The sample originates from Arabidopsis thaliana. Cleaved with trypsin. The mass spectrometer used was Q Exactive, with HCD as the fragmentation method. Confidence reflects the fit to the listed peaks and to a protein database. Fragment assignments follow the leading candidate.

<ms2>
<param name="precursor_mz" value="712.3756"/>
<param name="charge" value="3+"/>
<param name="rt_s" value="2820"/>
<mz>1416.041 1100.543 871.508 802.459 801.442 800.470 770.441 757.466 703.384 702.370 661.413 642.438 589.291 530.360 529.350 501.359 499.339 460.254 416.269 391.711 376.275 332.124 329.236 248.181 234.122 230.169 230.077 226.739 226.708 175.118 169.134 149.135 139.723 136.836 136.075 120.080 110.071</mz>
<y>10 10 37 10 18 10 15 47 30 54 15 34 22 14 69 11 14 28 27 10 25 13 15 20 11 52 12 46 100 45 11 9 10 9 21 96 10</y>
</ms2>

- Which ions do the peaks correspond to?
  {"175.12": "y1+ +R", "460.25": "y4+ +AVD", "589.29": "y5+ +E", "702.37": "y6+ +I", "801.44": "y7+ +V", "329.24": "b1+ +(tmt)-V", "416.27": "b2+ +S", "529.35": "b3+ +I", "642.44": "b4+ +I", "757.47": "b5+ +D", "871.51": "b6+ +N", "501.36": "a3+", "230.08": "int. DN", "120.08": "immonium F", "230.17": "intact tag", "530.36": "b3+ M+1", "703.38": "y6+ M+1"}

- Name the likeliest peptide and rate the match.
  1. (tmt)-VSIIDNFDNSVIEAVDR, 0.99

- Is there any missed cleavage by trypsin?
  None.

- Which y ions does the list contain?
  y1, y4, y5, y6 and y7.

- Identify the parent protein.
  Bifunctional UDP-glucose 4-epimerase and UDP-xylose 4-epimerase 1 (UGE1, Q42605), residues 33 to 49 (shared; other genes: 1).